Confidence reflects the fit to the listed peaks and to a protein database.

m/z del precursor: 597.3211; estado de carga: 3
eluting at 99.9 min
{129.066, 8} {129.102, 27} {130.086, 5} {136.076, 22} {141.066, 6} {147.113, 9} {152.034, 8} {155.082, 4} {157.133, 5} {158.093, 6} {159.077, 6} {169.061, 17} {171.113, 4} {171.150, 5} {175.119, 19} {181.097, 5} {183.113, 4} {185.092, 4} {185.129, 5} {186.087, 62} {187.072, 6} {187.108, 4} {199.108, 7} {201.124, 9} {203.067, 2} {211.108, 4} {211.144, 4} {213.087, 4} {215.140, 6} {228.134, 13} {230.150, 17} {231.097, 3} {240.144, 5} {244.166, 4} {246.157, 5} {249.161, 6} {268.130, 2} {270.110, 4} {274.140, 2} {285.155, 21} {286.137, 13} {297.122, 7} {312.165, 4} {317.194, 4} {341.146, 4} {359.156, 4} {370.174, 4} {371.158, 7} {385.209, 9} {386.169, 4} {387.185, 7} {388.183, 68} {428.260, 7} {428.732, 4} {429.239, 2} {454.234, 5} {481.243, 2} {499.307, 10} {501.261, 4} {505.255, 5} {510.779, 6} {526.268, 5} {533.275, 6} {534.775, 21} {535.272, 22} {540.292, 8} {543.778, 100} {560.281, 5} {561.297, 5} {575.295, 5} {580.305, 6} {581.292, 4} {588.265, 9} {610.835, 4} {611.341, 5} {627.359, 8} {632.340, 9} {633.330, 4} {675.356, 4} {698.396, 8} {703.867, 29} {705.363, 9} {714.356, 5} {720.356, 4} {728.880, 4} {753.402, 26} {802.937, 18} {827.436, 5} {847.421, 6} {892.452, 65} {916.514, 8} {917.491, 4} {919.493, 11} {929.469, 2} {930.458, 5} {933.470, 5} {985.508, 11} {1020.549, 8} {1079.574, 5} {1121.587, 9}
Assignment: GQVVGEVTKPETINYR (confident, 99%)
Mods: none | Molecular formula: C78H128N22O26 | Bond coverage: 9 of 15 | Cleavage: one end was not made by the enzyme | Residues whose order the peaks leave open: G1-Q2, P10-Y15
Peak labels: 892.452: y7, 186.087: b2, 703.867: y12++, 753.402: y13++, 136.076: immonium Y, 285.155: b3, 175.119: y1, 802.937: y14++, 169.061: b2-NH3, 286.137: internal-VGE, 385.209: internal-VVGE, 1121.587: y9, 1020.549: y8, 387.185: internal-GEVT, 510.779: y8++, 158.093: a2, 561.297: y9++, 611.341: y10++ isotope, 610.835: y10++, 675.356: y11++, 268.130: b3-NH3

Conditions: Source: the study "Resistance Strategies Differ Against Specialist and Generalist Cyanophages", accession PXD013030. The sample: organism: Synechococcus; treatment: cyanophage infection. Enzymatic digestion was performed using trypsin. The spectra come from Q Exactive, and fragmentation was by HCD.